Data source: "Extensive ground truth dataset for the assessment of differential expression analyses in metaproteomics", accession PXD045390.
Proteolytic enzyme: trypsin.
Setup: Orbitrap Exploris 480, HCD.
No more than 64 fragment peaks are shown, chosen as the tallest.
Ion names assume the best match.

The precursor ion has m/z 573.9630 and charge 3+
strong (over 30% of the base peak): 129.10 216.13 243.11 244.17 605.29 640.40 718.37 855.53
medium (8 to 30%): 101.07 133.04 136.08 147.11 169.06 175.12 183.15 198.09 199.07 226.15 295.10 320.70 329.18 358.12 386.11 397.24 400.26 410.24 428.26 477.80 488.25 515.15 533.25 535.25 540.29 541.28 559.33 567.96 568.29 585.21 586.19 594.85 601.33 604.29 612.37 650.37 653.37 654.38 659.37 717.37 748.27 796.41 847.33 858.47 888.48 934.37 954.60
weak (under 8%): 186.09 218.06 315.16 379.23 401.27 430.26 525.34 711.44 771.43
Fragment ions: y1 +K 147.11; y2 +P 244.17; y4 +SV 430.26; y6 +PI 640.40; y6++ 320.70; y8 +SK 855.53; y9 +V 954.60; y9++ 477.80; y10++ +Y 559.33; y11++ +A 594.85; y12++ +E 659.37; y15++ +GGC[Carbamidomethyl] 796.41; b2 +QG 186.09; b3 +G 243.11; y1-H2O 129.10; y2-H2O 226.15; y5-H2O 525.34; y12-H2O++ 650.37; b2-NH3 169.06; b4-NH3 386.11; b5-NH3 515.15; b6-H2O 585.21; b6-NH3 586.19; b7-H2O 748.27; b8-H2O 847.33; b9-H2O 934.37; a1 101.07; prec-H2O+++ 567.96; prec-NH3+++ 568.29; SK internal 216.13; GC[Carbamidomethyl] internal 218.06; PISV internal 397.24; immonium C(cam) 133.04; immonium Y 136.08
Candidates:
#1 QGGC[Carbamidomethyl]EAYVSKPISVPK - 99%
Mods: carbamidomethylation on C4
Elemental formula: C75H122N20O24S
Mass error: +0.6 ppm
Share of listed intensity explained: 64%
Cleavages seen: 12 of 15
Organism: Rhizobium johnstonii
Observed mass: 1718.867 Da
Order taken from the database: S9-K10, P11-I12, S13-V14
Probable co-eluting peptide: VGTGIIAGGPM[Oxidation]R, charge 2, m/z 572.81; its peaks: y1 175.12; b4 315.16; y5 533.25; y6 604.29; b7 612.37; y7 717.37